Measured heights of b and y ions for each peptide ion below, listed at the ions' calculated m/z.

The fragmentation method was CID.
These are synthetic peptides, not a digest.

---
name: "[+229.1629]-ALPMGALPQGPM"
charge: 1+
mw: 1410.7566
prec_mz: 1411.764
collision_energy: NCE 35
mass: [414.291,432.191,511.344,529.244,642.328,699.406,770.387,883.527,980.580,998.480,1108.639,1111.564,1165.660,1262.713]
relInt: [60,10,10,100,80,160,480,999,30,200,160,50,160,60]
annotation: ["b2","y4","b3","y5","y6","b5","y8","b7","b8","y10","b9","y11","b10","b11"]

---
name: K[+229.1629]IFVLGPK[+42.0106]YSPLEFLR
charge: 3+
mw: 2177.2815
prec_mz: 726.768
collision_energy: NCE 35
mass: [288.203,359.247,415.789,431.245,435.271,444.299,492.826,564.314,577.879,618.418,646.356,659.410,674.867,702.926,717.486,774.451,807.995,830.570,861.483,872.516,887.592,911.019,1002.592,1024.546,1194.652,1291.704,1348.726]
relInt: [20,30,20,30,70,110,20,30,170,60,519,440,999,110,170,50,10,460,140,50,180,20,150,60,10,50,60]
annotation: ["y2","b4^2+","b5^2+","y7^2+","y3","b6^2+","b7^2+","y4","b8^2+","b3","y10^2+","b9^2+","y11^2+","b10^2+","b4","y6","b12^2+","b5","y7","b13^2+","b6","y15^2+","b15^2+","y8","y9","y10","y11"]

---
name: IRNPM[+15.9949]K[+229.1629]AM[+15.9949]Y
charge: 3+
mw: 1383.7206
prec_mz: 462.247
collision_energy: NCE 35
mass: [135.600,182.081,270.192,314.665,329.117,379.209,384.235,400.154,452.727,481.288,493.294,501.254,528.813,558.275,602.331,628.324,636.326,757.412]
relInt: [29,171,57,43,228,43,157,86,14,14,243,300,328,143,999,43,86,29]
annotation: ["b2^2+","y1","b2","b5^2+","y2","y4^2+","b3","y3","y5^2+","b4","b6^2+","y6^2+","b7^2+","y7^2+","b8^2+","b5","y8^2+","y4"]

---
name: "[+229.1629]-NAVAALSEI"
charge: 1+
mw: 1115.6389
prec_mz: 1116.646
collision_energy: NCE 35
mass: [344.213,415.250,514.319,585.356,656.393,769.477,856.509,985.552]
relInt: [100,240,490,639,999,989,509,669]
annotation: ["b1","b2","b3","b4","b5","b6","b7","b8"]

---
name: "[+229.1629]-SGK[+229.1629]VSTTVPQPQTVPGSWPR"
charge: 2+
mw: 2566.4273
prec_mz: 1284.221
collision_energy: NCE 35
mass: [458.251,699.357,731.482,798.426,830.550,834.988,885.512,899.473,917.582,918.984,935.046,1018.630,1027.532,1097.613,1119.677,1124.585,1126.123,1197.165,1218.746,1252.643,1315.799,1349.696,1443.857,1448.765,1549.812,1650.860,1668.969,1737.892,1770.016,1836.960,1869.085]
relInt: [10,370,140,60,120,10,10,80,70,20,20,80,10,20,250,280,180,20,649,240,20,999,260,120,90,70,40,200,70,80,300]
annotation: ["y3","y6","b3","y7","b4","b12^2+","b13^2+","y8","b5","y17^2+","b14^2+","b6","y9","y18^2+","b7","y10","y19^2+","b19^2+","b8","y11","b9","y12","b10","y13","y14","y15","b12","y16","b13","y17","b14"]